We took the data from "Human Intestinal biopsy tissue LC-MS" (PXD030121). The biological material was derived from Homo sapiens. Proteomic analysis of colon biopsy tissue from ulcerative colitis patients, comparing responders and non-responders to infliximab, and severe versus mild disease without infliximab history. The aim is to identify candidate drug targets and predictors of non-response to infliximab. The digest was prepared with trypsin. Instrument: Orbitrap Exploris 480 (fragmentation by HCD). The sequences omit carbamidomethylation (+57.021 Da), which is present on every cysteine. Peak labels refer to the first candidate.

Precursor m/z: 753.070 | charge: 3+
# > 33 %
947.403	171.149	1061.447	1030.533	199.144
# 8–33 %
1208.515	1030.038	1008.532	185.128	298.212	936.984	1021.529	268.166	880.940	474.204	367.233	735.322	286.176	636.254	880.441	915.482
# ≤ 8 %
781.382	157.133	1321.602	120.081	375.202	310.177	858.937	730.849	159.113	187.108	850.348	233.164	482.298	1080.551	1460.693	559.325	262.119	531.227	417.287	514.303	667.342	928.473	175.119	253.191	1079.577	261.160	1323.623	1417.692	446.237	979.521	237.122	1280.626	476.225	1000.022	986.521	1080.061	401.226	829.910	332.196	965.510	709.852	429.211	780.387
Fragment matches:
y2 +YK: 310.177
y5 +GK(+43.01)E: 667.342
y6 +N: 781.382
y8 +WL: 1080.551
y10 +QD: 1323.623
y11 +H: 1460.693
y11²⁺: 730.849
y12²⁺ +V: 780.387
y13²⁺ +V: 829.910
y14²⁺ +T: 880.441
y15²⁺ +L: 936.984
y16²⁺ +V: 986.521
y17²⁺ +S: 1030.038
y18²⁺ +V: 1079.577
b2 +VV: 199.144
b3 +S: 286.176
y15-NH3²⁺: 928.473
y17-NH3²⁺: 1021.529
b3-H2O: 268.166
b4-H2O: 367.233
b17-H2O²⁺: 965.510
a2: 171.149
y14²⁺ iso1: 880.940
y17²⁺ iso1: 1030.533
First choice: VVSVLTVVHQDWLNGK(+43.01)EYK (more likely than not)